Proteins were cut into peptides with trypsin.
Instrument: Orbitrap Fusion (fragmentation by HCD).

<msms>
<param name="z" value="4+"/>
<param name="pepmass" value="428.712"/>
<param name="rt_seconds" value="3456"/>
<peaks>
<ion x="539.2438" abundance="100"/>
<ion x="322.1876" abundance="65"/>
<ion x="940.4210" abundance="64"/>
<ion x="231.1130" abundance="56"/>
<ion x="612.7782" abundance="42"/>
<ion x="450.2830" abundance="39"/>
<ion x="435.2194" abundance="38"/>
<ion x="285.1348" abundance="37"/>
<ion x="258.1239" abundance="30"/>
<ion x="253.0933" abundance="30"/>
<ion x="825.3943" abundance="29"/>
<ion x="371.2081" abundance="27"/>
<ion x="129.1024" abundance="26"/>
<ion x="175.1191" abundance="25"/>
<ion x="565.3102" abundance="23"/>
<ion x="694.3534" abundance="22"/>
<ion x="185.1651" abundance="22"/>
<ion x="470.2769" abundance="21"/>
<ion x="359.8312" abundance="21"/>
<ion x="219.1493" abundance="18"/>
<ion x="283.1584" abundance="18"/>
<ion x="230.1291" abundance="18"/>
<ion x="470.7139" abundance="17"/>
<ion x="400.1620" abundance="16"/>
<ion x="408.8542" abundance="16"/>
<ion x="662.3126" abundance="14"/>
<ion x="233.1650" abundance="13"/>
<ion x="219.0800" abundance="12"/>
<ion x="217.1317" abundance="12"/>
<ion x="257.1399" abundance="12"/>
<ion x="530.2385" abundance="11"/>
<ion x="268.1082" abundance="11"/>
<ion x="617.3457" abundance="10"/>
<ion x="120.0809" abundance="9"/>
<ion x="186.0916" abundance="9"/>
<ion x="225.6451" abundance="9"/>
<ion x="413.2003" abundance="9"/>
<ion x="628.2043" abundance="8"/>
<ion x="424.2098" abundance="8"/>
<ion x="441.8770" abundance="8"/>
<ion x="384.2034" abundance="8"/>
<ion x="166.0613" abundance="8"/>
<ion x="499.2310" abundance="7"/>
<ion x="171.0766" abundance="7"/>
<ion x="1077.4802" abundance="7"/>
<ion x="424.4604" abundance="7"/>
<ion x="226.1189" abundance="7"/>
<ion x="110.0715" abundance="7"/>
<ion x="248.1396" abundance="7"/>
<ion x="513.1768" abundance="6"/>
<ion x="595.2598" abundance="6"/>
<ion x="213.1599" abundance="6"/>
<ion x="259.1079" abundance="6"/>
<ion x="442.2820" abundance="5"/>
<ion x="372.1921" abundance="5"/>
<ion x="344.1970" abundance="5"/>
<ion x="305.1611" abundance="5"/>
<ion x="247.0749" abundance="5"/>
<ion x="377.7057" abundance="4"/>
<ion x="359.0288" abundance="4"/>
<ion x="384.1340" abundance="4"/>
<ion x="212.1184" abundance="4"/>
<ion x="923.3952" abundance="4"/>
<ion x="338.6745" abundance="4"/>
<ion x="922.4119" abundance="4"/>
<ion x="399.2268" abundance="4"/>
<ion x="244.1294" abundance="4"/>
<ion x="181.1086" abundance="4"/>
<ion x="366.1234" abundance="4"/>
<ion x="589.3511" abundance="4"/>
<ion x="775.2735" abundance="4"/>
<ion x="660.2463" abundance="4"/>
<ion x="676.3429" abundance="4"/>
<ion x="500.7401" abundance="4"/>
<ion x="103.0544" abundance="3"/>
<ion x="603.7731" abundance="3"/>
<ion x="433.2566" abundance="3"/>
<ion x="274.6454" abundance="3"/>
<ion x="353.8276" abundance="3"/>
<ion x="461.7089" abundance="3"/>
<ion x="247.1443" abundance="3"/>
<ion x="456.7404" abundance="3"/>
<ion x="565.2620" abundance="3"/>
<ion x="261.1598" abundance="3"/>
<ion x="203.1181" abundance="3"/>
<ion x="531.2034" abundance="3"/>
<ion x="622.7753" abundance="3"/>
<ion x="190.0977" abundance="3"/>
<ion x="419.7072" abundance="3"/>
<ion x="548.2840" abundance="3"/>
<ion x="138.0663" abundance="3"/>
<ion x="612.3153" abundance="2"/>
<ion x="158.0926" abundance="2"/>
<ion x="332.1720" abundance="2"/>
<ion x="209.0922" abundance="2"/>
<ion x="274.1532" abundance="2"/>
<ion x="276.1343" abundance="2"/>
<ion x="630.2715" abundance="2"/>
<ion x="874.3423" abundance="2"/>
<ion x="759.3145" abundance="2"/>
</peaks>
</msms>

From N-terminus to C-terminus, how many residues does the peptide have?
13 residues in total.

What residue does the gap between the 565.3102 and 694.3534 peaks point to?
The gap is 129.0432, which matches glutamate (E), residue mass 129.0426.

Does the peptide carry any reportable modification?
Nope.

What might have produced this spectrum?
QFIVFHDMEDKFR
ID confidence: 0.99
Alternative assignments: -

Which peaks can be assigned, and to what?
110.07 = imm H; 120.08 = imm F; 158.09 = y1-NH3; 175.12 = y1; 185.17 = internal IV-CO; 213.16 = internal IV; 217.13 = y3-NH3^2; 219.08 = internal DM-CO; 219.15 = internal VF-CO; 225.65 = y3^2; 233.17 = internal FI-CO; 244.13 = internal DK; 247.07 = internal DM; 247.14 = internal VF; 248.14 = a2; 253.09 = internal HD; 257.14 = internal FH-CO; 258.12 = b2-H2O; 259.11 = b2-NH3; 261.16 = internal FI; 274.15 = y4-H2O^2; 274.65 = y4-NH3^2; 276.13 = b2; 283.16 = y4^2; 285.13 = internal FH; 305.16 = y2-NH3; 322.19 = y2; 338.67 = y5-H2O^2; 359.83 = y8^3; 371.21 = b3-H2O; 372.19 = b3-NH3; 377.71 = b6-H2O^2; 384.13 = internal HDM; 384.20 = internal VFH; 400.16 = internal FHD; 408.85 = y9^3; 413.20 = y6^2; 424.21 = precursor-H2O^4; 424.46 = precursor-NH3^4; 433.26 = y3-NH3; 435.22 = b7-H2O^2; 441.88 = y10^3; 450.28 = y3; 461.71 = y7-H2O^2; 470.28 = b4-H2O; 470.71 = y7^2; 499.23 = internal VFHD; 500.74 = b8-H2O^2; 513.18 = internal HDME; 530.24 = y8-H2O^2; 531.20 = internal FHDM; 539.24 = y8^2; 548.28 = y4-NH3; 565.26 = b9-H2O^2; 565.31 = y4; 603.77 = y9-H2O^2; 612.78 = y9^2; 617.35 = b5-H2O; 622.78 = b10-H2O^2; 662.31 = y10^2; 676.34 = y5-H2O; 694.35 = y5; 825.39 = y6; 922.41 = y7-H2O; 923.40 = y7-NH3; 940.42 = y7; 1077.48 = y8

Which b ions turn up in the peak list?
b2.

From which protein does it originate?
Ribosome hibernation promoting factor (SMUL_1089, A0AA86DZ36, Sulfurospirillum multivorans), residues 145 to 157.

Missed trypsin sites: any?
1 found, after K11.

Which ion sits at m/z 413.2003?
m/z 413.2003: y6^2, the last 6 residues (MEDKFR), charge 2+.